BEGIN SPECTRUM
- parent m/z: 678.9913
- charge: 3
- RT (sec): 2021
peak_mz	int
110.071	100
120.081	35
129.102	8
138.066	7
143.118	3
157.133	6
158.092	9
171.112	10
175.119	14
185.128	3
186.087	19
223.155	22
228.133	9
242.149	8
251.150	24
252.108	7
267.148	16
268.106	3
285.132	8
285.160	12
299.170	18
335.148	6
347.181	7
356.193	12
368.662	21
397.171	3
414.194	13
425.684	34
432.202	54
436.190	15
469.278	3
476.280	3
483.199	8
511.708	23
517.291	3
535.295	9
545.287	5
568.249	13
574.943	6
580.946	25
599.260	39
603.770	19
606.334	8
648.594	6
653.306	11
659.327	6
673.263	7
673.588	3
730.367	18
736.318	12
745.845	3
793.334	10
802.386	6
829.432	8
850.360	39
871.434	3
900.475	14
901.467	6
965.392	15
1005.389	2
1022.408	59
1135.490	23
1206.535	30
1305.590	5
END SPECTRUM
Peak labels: 175.119 [y1]; 335.148 [y2]; 436.190 [y3]; 599.260 [y4]; 736.318 [y5]; 368.662 [y5++]; 793.334 [y6]; 397.171 [y6++]; 850.360 [y7]; 425.684 [y7++]; 965.392 [y8]; 483.199 [y8++]; 1022.408 [y9]; 511.708 [y9++]; 1135.490 [y10]; 568.249 [y10++]; 1206.535 [y11]; 603.770 [y11++]; 1305.590 [y12]; 653.306 [y12++]; 745.845 [y14++]; 802.386 [y15++]; 580.946 [y16+++]; 432.202 [b3]; 545.287 [b4]; 659.327 [b5]; 730.367 [b6]; 829.432 [b7]; 900.475 [b8]; 158.092 [y1-NH3]; 1005.389 [y9-NH3]; 414.194 [b3-H2O]; 267.148 [a2]; 517.291 [a4]; 143.118 [int. AV-CO]; 157.133 [int. AL-CO]; 171.112 [int. AV]; 185.128 [int. AL]; 186.087 [int. NA]; 223.155 [int. HL-CO]; 228.133 [int. LN]; 242.149 [int. AVA]; 251.150 [int. HL]; 252.108 [int. GGH]; 285.132 [int. FH]; 299.170 [int. LNA]; 356.193 [int. NAVA]; 110.071 [immonium H]; 120.081 [immonium F]
Rank 1: FFHLNAVALGDGGHYTC[Carbamidomethyl]R
Match confidence: almost certain, 99%
PTMs: carbamidomethylation on C17
Molecular formula: C91H131N27O25S
Calculated mass: 2033.9530 Da
Mass error: -0.5 ppm
Cleavages seen: 16 of 17
Protein: Alpha-1B-glycoprotein (A1BG, P04217)
Position in protein: 263-280
Neutral mass: 2033.952 Da

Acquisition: Organism of origin: Homo sapiens. Sample conditions: material: urine; clinical group: healthy; extract: protein fraction (ultrafiltration retentate, digested); fraction: fraction 7-9; method: LC-MS/MS, Q Exactive. Precursor fragmentation: HCD.